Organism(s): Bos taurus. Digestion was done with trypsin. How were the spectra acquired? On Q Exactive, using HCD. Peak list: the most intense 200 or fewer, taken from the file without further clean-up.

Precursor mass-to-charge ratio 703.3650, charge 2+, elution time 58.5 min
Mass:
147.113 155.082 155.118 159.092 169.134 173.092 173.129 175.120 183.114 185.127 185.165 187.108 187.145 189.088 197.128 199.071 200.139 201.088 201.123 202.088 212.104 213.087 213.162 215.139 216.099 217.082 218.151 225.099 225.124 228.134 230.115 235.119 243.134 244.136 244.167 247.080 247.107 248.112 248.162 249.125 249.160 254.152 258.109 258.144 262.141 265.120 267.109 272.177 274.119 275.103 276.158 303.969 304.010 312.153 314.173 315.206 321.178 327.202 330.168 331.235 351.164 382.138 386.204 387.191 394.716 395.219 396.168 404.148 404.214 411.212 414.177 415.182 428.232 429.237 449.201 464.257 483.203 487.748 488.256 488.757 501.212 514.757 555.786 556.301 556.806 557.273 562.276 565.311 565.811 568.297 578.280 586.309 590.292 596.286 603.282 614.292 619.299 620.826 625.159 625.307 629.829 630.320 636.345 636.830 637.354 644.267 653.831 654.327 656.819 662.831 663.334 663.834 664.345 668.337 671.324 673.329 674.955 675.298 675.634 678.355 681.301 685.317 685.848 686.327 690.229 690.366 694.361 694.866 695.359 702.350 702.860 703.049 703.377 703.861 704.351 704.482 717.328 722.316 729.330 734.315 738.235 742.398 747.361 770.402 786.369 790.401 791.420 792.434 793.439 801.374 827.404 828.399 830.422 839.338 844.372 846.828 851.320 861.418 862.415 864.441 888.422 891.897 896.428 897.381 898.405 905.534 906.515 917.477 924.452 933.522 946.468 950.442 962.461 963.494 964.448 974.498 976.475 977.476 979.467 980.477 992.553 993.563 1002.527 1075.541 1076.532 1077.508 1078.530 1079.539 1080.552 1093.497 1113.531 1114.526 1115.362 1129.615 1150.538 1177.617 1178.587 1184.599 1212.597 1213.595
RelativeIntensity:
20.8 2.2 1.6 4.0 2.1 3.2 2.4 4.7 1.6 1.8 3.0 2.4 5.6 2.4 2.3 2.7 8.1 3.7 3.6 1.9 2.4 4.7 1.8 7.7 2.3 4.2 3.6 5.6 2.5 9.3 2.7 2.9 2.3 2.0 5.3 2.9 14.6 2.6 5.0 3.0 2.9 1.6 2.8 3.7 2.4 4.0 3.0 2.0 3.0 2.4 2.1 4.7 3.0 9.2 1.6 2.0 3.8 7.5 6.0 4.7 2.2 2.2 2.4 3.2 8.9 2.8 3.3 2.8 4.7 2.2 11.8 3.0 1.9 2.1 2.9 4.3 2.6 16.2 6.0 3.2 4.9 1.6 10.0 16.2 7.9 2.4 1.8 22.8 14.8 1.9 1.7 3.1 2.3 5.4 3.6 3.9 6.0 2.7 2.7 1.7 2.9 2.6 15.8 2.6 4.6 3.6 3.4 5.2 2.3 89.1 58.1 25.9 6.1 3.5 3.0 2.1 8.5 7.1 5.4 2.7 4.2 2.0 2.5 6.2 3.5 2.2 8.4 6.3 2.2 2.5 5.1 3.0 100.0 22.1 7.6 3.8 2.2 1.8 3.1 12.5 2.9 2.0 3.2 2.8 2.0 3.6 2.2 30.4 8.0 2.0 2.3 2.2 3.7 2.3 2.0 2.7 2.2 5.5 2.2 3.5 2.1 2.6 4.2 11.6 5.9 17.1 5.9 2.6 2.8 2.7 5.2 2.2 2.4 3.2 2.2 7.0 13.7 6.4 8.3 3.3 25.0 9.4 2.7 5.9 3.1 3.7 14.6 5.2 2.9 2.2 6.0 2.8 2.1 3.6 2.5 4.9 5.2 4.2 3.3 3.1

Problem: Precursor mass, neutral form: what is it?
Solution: 1404.715 Da, the result of (m/z minus 1.00728) times 2.

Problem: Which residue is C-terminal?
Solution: That is arginine (R).

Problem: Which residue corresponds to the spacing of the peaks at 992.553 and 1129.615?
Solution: Observed difference: 137.062. Matching residue: histidine (H). Residue mass: 137.059.

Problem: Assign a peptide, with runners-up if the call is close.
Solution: {"FEHSLGVGYLAGR": "99%"}

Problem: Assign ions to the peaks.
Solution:
175.120: y1
249.125: a2
258.144: internal SLG
327.202: internal LGVG
396.168: b3-H2O
414.177: b3
415.182: b3+i
483.203: b4-H2O
501.212: b4
556.301: y11-H2O²⁺
556.806: y11-H2O²⁺+i
565.311: y11²⁺
565.811: y11²⁺+i
596.286: b5-H2O
614.292: b5
620.826: y12-H2O²⁺
629.829: y12²⁺
636.345: y6
637.354: y6+i
671.324: b6
694.361: prec-H2O²⁺
694.866: prec-H2O²⁺+i
792.434: y8
793.439: y8+i
827.404: b8
905.534: y9
992.553: y10
993.563: y10+i
1129.615: y11